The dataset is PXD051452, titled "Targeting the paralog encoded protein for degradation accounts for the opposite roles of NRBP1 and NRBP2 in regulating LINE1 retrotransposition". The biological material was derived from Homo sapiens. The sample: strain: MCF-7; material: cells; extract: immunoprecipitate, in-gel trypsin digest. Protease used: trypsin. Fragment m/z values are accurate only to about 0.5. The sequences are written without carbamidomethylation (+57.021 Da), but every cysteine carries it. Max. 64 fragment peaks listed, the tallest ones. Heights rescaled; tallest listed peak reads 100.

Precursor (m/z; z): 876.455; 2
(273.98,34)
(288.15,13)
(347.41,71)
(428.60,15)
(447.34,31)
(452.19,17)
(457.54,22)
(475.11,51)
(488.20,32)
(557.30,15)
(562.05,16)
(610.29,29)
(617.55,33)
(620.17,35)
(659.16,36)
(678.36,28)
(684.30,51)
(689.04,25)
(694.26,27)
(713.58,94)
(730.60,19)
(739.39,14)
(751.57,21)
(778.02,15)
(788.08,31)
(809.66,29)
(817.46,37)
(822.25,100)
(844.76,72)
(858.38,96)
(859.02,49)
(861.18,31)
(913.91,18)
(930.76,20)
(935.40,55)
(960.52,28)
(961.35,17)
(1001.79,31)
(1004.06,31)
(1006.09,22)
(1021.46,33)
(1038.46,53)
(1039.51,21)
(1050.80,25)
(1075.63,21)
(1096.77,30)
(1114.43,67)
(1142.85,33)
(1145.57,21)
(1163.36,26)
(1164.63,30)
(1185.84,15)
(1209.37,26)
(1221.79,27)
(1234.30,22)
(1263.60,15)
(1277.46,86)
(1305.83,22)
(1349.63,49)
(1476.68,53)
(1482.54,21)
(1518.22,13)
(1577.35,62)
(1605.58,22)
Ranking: {"(+26.02)-M(+15.99)YDSVLALSAALQATR": 0.90}
Mods: an acetaldehyde adduct on the N-terminus and oxidation on M1
Calculated mass: 1750.8924 Da
Explained intensity: 27%
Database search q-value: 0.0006
Source protein: Claudin-7 (CLDN7, O95471)
Protein's organism: Homo sapiens
Stretches of unproven order: M1-D3, S4-V5, L6-A7, S9-A10, Q13-A14, T15-R16
Interpreted peaks: b3 452.19 | y4 475.11 | a5 610.29 | b5-H2O 620.17 | y6 659.16 | y8 817.46 | b7 822.25 | b8 935.40 | y11 1114.43 | b11 1164.63 | b12 1277.46 | b14 1476.68